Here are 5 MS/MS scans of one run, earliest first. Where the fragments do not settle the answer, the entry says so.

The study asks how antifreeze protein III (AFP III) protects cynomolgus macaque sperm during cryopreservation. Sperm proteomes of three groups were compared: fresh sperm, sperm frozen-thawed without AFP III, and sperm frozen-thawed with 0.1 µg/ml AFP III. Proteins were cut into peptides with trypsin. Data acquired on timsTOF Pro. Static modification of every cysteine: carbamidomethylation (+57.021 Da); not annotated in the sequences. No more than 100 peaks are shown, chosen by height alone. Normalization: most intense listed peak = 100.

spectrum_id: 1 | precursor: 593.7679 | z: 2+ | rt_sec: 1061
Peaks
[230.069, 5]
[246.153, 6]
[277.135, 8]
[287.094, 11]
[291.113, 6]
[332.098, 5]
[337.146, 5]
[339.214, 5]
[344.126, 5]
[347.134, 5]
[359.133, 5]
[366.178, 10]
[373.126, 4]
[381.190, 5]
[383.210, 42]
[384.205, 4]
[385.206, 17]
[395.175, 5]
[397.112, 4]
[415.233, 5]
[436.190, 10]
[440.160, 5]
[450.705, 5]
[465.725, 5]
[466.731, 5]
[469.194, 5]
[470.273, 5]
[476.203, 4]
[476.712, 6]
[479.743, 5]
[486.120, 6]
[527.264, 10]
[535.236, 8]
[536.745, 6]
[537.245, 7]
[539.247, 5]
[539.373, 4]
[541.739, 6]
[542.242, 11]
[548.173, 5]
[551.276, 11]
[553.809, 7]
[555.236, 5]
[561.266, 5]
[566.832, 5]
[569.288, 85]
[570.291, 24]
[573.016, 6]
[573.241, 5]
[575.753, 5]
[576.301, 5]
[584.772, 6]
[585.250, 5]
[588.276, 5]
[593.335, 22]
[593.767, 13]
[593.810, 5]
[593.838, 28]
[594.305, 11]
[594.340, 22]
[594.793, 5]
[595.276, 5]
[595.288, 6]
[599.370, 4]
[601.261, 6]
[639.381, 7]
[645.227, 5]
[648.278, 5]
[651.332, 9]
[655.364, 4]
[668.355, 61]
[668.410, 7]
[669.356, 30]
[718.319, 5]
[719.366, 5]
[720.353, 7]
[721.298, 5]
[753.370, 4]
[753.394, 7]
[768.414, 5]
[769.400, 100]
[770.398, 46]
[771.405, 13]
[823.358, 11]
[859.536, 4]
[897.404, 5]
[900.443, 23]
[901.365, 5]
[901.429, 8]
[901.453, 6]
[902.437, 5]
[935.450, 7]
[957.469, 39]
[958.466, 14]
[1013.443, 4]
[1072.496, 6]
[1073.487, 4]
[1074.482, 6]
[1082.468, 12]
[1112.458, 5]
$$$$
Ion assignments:
246.153,y2
383.210,y3
569.288,y4
668.355,y5
769.400,y6
385.206,y6²⁺
900.443,y7
957.469,y8
1072.496,y9
536.745,y9²⁺
287.094,b3
366.178,y3-NH3
551.276,y4-H2O
651.332,y5-NH3
584.772,precursor-H2O²⁺
585.250,precursor-NH3²⁺
593.767,precursor²⁺
395.175,WHA internal
537.245,y9²⁺+i
570.291,y4+i
669.356,y5+i
770.398,y6+i
771.405,y6+2i
901.453,y7+i
958.466,y8+i
ID: NDGMTVWHAR, 0.99
Modified residues: none
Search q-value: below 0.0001
Specificity: one end was not made by the enzyme

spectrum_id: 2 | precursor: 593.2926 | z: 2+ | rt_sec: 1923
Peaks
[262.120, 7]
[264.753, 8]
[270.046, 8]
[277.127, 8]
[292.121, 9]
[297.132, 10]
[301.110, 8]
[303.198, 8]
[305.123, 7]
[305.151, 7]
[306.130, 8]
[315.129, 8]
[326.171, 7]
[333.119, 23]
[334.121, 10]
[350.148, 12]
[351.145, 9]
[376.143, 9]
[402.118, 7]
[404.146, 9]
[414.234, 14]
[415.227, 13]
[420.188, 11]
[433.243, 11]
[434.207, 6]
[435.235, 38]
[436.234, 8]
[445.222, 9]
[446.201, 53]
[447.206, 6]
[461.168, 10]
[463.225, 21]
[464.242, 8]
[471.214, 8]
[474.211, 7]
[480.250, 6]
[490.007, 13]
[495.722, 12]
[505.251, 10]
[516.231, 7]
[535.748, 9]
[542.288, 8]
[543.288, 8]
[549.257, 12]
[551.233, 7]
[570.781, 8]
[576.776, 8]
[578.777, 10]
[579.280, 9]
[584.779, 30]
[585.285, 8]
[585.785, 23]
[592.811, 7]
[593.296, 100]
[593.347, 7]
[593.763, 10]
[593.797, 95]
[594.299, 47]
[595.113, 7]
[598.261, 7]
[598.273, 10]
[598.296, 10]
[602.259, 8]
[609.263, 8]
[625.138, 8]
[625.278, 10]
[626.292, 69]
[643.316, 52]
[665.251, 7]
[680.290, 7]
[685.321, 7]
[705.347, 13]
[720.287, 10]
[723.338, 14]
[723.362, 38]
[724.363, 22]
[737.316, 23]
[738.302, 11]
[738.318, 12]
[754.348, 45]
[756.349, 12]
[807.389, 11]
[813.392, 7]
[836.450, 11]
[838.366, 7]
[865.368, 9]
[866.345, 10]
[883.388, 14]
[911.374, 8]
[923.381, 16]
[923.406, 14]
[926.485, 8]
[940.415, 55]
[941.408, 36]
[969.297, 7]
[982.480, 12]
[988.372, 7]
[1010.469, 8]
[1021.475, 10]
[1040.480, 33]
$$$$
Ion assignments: none made
ID: none found

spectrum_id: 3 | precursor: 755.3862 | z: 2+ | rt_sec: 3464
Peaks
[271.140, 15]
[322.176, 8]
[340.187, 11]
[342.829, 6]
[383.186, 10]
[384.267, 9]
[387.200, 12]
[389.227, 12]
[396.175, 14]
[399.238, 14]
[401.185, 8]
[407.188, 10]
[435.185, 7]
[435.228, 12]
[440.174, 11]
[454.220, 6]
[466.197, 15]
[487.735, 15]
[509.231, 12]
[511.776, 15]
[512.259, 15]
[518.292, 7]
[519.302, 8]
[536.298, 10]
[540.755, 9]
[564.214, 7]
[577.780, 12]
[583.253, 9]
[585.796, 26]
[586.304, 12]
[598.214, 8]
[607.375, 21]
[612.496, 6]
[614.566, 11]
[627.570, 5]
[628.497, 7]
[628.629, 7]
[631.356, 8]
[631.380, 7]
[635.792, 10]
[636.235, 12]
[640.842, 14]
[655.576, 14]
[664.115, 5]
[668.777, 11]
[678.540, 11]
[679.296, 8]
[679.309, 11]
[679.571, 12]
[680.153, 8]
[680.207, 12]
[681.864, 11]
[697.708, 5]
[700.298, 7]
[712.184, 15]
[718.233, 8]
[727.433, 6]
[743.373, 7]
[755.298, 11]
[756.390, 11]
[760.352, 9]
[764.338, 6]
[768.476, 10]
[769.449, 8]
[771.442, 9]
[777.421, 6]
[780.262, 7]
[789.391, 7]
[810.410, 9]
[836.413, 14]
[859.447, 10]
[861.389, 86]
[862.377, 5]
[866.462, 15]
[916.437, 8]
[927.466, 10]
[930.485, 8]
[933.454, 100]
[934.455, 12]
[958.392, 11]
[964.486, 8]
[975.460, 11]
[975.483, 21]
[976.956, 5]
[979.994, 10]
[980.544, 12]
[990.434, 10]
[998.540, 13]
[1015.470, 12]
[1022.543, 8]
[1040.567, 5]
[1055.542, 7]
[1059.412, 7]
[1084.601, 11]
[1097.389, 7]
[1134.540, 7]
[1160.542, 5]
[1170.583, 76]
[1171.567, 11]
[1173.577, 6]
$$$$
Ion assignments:
564.214,y4
764.338,y6
861.389,y7
487.735,y8²⁺
1170.583,y10
585.796,y10²⁺
340.187,b3
536.298,b5
1055.542,y9-H2O
681.864,y12-H2O²⁺
322.176,b3-H2O
518.292,b5-H2O
631.380,b6-H2O
435.228,PTVH internal
607.375,PVLPTV internal
ID: EPIPVLPTVHYNM, 0.70

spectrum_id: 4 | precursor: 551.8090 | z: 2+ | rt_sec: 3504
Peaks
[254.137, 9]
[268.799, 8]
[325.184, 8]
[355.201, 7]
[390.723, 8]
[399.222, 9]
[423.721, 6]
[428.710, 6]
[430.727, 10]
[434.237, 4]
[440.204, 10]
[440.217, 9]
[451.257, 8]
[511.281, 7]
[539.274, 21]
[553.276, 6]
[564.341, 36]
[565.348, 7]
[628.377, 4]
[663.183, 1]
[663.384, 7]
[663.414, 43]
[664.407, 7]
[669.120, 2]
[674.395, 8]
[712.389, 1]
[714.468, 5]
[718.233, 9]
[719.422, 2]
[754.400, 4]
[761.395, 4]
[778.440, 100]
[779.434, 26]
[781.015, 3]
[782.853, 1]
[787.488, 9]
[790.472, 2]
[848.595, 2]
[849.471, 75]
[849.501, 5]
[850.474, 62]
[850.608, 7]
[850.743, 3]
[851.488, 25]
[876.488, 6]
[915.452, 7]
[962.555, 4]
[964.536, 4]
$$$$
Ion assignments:
451.257,y3
564.341,y4
663.414,y5
778.440,y6
849.471,y7
962.555,y8
325.184,b4
440.217,b5
539.274,b6
434.237,y3-NH3
511.281,a6
399.222,IADV internal
565.348,y4+i
850.474,y7+i
ID: [Delta:H(2)C(2)]-GGIADVLLYR, 0.85
Modified residues: an acetaldehyde adduct on the N-terminus
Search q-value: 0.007

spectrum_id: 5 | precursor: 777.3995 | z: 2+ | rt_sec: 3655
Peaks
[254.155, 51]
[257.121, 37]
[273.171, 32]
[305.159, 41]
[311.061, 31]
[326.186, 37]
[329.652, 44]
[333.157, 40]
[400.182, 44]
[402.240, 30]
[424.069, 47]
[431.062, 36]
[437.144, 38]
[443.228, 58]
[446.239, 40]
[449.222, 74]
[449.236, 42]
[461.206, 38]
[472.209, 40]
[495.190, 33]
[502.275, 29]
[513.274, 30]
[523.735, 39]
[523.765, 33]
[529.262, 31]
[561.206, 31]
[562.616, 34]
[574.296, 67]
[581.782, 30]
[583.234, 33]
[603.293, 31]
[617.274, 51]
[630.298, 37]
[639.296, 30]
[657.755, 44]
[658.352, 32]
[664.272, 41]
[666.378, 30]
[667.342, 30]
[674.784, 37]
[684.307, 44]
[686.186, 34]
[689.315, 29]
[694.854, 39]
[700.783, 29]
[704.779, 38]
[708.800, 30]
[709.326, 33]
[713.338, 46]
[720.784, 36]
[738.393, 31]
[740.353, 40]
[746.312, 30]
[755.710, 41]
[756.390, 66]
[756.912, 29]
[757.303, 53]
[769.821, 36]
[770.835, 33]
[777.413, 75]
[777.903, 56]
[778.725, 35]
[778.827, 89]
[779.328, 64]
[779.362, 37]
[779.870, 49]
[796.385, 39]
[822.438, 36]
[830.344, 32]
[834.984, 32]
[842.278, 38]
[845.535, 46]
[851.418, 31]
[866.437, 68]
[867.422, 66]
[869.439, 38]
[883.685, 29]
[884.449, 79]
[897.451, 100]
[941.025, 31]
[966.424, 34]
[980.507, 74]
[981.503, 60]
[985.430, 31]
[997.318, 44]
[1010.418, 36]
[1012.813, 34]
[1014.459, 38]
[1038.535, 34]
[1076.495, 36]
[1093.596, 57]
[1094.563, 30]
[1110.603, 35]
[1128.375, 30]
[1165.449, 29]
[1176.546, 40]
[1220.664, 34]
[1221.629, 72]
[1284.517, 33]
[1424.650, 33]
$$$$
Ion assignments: none made
ID: unidentified